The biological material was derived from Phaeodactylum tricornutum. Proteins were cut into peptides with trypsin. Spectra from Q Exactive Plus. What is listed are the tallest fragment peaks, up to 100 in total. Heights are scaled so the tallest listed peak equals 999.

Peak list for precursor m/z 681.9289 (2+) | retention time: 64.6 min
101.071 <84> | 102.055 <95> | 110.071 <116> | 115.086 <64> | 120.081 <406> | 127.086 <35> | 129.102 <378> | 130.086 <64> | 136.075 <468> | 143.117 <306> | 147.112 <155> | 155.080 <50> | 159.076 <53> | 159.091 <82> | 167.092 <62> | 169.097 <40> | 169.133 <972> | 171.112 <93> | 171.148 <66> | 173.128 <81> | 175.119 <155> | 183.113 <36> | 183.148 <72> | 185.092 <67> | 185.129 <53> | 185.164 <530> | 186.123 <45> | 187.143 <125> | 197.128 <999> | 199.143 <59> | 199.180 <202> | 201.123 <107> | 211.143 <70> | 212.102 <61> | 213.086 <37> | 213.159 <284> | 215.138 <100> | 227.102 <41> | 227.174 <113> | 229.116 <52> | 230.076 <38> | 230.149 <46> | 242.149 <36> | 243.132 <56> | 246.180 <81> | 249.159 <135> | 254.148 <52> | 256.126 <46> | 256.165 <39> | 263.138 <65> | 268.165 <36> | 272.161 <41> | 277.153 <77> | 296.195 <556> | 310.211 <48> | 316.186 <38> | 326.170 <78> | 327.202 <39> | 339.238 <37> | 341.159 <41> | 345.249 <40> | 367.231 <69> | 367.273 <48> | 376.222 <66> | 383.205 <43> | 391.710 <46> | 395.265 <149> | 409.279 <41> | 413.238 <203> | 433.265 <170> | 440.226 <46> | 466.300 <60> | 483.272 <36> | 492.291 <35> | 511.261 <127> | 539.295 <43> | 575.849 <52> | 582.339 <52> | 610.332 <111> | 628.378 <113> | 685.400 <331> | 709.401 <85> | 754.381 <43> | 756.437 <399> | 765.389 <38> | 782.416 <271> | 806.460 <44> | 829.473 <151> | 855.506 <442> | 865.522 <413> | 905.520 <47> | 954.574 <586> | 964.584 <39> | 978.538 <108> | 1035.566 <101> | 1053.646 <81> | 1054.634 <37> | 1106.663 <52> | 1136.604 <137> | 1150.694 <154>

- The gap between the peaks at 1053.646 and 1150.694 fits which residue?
  Between the peaks lies a gap of 97.048, matching proline (P), for which the residue mass is 97.053.

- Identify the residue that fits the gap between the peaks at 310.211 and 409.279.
  Peak-to-peak difference 99.068; matches valine (V), residue mass 99.068.

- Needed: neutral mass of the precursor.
  It is 1361.843 Da, since (m/z − 1.00728) × 2 gives that value.

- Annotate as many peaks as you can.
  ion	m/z
y1 +K	147.112
y2 +V	246.180
y3 +V	345.249
y5 +PW	628.378
y6 +G	685.400
y7 +A	756.437
y8 +V	855.506
y9 +V	954.574
y10 +V	1053.646
y11 +P	1150.694
y11++	575.849
b2 +IV	213.159
b3 +P	310.211
b4 +V	409.279
y1-H2O	129.102
y1-NH3	130.086
a2	185.164
int(VPV)	296.195
int(VVAG)	327.202
int(GPW)	341.159
int(PWV)	383.205
int(VPVV)	395.265
int(GPWV)	440.226
int(PVVVA)	466.300
W immonium	159.091

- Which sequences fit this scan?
  IVPVVVAGPWVVK
Estimated confidence: 99%

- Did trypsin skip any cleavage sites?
  None.

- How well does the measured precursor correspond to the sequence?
  The expected m/z is 681.9290, making the error -0.2 ppm.

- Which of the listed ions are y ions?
  y1, y2, y3, y5, y6, y7, y8, y9, y10 and y11.

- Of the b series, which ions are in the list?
  b2, b3 and b4.